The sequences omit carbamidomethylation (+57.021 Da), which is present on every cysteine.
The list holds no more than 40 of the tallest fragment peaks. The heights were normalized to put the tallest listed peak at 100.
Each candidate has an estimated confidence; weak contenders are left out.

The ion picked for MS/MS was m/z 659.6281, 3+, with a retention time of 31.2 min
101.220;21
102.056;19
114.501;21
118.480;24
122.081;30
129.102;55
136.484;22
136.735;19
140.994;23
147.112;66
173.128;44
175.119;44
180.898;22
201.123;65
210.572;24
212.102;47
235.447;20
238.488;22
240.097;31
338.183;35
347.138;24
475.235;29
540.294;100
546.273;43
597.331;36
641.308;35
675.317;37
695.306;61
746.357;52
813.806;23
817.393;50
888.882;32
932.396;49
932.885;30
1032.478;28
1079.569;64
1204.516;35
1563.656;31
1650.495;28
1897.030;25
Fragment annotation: 102.06 imm E | 173.13 a2 | 175.12 y1 | 201.12 b2 | 338.18 y2 | 475.24 y3 | 546.27 y4 | 675.32 y5 | 695.31 y14++ | 746.36 y6 | 817.39 y7 | 888.88 y19++ | 932.40 y20++ | 1032.48 y9 | 1204.52 y11
Peptide matches:
1. ISGGGSEGGAGDTNAAEAHYR 99%
Elemental formula: C79H121N27O33
Calculated mass: 1975.8620 Da
Error: +0.2 ppm
Explained intensity: 43%
Bonds covered: 12 of 20
Source protein: TmcB/TmcC TPR repeats domain-containing protein (AXG93_2035s1770, A0A176VQX5)
Measured neutral mass: 1975.862 Da
Residues whose order the peaks leave open: G3-E7, G8-A10, G11-D12, T13-N14

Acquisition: The analysed material came from Marchantia polymorpha. The sample: run type: fraction series; material: thallus with rhizoids; pooled conditions: Tak-1, Tak-2, Mpfer-1, Mpmri-1; extract: strong cation exchange fractionation; fraction: SCX fraction 6. Digestion: trypsin. Tandem mass spectra were obtained on Q Exactive Plus by means of HCD fragmentation.